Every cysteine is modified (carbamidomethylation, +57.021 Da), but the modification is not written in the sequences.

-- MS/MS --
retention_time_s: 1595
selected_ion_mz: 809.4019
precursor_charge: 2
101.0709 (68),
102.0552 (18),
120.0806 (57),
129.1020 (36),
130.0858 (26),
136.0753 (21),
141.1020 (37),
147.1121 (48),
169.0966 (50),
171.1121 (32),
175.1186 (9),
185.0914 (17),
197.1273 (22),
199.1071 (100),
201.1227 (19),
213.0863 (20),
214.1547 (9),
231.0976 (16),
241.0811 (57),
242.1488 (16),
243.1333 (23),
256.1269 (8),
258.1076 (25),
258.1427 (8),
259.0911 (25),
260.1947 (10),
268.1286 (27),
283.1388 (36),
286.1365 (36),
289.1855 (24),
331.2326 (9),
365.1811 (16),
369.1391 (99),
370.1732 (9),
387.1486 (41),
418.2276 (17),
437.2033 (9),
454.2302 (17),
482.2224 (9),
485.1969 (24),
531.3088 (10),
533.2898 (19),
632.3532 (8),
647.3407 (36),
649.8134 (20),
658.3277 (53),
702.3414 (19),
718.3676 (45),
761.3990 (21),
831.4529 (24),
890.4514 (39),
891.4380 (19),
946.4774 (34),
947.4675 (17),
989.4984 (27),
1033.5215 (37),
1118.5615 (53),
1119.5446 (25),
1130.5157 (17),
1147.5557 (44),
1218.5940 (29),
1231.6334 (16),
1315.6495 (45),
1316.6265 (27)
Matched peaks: 147.1121 [y1], 289.1855 [y3], 418.2276 [y4], 531.3088 [y5], 632.3532 [y6], 761.3990 [y7], 1231.6334 [y11], 259.0911 [b2], 387.1486 [b3], 129.1020 [y1-H2O], 130.0858 [y1-NH3], 201.1227 [y2-NH3], 241.0811 [b2-H2O], 369.1391 [b3-H2O], 482.2224 [b4-H2O], 102.0552 [a1], 231.0976 [a2], 101.0709 [imm Q]
Possible peptides:
#1 EEQIEVEETIEAAK - 90%
Modified residues: none
Molecular formula: C68H112N16O29
Monoisotopic mass: 1616.7781 Da
Precursor mass error: +6.9 ppm
Bond coverage: 8 of 13
Protein: Neurofilament light polypeptide (NEFL, P07196)
Taxon: Homo sapiens
Measured neutral mass: 1616.789 Da
Residues whose order the peaks leave open: I4-E7

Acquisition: The biological source of the sample is Homo sapiens. Experimental condition: run type: fraction series; material: post-mortem brain tissue; clinical group: dementia; fraction: ERLIC fraction 15. Spectra were acquired by HCD fragmentation.